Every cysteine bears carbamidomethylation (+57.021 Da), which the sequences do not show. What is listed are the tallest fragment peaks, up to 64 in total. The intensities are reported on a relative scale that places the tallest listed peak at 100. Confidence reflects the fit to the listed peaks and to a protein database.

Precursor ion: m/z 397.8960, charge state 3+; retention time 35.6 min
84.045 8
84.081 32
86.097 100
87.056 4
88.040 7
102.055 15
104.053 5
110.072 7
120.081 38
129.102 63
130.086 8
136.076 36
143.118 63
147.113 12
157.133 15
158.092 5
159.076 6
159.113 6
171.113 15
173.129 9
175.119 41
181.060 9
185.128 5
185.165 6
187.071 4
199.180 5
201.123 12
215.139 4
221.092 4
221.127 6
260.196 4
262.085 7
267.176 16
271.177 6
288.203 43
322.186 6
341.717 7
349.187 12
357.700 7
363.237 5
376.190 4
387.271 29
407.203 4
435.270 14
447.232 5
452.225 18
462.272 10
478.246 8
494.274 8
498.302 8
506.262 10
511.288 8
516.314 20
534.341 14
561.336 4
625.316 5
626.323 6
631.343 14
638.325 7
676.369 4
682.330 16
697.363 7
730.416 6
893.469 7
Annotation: 84.045 -> Imm-E-H2O, 84.081 -> Imm-K-NH3, 86.097 -> Imm-L/I, 88.040 -> Imm-D, 102.055 -> Imm-E, 136.076 -> Imm-Y, 143.118 -> a2, 158.092 -> y1-NH3, 171.113 -> b2, 175.119 -> y1, 271.177 -> y2-NH3, 288.203 -> y2, 387.271 -> y3, 447.232 -> y7^2, 462.272 -> b4, 498.302 -> y4-H2O, 506.262 -> int KYVD, 511.288 -> y8^2, 516.314 -> y4, 561.336 -> b5, 631.343 -> y5, 676.369 -> b6, 730.416 -> y6, 893.469 -> y7
Peptide call: GIKYVDEVIR [0.99]
Mods: none; Chemical formula: C54H90N14O16; Error: +0.2 ppm; Explained intensity: 55%; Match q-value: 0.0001; Neutral mass: 1190.666 Da; Stretches of unproven order: G1-I2

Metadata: Protease: trypsin.